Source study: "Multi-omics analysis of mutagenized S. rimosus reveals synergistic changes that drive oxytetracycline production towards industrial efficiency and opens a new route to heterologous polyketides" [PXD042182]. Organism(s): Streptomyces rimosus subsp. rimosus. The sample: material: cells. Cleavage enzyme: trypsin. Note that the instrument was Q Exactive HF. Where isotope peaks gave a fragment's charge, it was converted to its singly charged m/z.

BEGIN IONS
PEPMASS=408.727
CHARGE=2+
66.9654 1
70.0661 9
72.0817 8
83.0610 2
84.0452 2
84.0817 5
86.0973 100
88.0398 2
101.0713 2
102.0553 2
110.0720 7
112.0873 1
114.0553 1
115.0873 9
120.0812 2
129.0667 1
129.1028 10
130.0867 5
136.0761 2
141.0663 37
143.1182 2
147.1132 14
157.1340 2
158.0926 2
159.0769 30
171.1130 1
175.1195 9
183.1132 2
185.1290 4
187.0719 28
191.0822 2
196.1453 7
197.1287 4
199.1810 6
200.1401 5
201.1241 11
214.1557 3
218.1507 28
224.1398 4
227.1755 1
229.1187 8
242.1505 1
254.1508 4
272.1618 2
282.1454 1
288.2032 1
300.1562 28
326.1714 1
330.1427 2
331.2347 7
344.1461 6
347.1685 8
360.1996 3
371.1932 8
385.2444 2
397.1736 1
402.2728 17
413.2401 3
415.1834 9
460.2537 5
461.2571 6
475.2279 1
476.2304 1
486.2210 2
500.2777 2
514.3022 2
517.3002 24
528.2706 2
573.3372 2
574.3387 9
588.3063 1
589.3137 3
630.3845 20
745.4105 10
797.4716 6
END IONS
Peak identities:
147.1132  y1 +K
218.1507  y2 +A
331.2347  y3 +L
402.2728  y4 +A
517.3002  y5 +D
630.3845  y6 +L
745.4105  y7 +D
187.0719  b2 +AD
300.1562  b3 +L
415.1834  b4 +D
486.2210  b5 +A
129.1028  y1-H2O
130.0867  y1-NH3
200.1401  y2-H2O
201.1241  y2-NH3
385.2444  y4-NH3
500.2777  y5-NH3
282.1454  b3-H2O
397.1736  b4-H2O
159.0769  a2
272.1618  a3
157.1340  internal AL-CO
185.1290  internal AL
229.1187  internal DL
344.1461  internal DLD
371.1932  internal DALA
413.2401  internal LDAL
84.0817  K-NH3 immonium
86.0973  L/I immonium
88.0398  D immonium
Proposed sequence: ADLDALAK [99%]
Modifications: none; Chemical formula: C35H61N9O13; Calculated monoisotopic mass: 815.4389 Da; Share of listed intensity explained: 68%; Bonds covered: 7 of 7; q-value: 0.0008; From protein: Transaldolase (tal2, A0ABY3ZE15); Protein positions: 322-329; Protein's organism: Streptomyces rimosus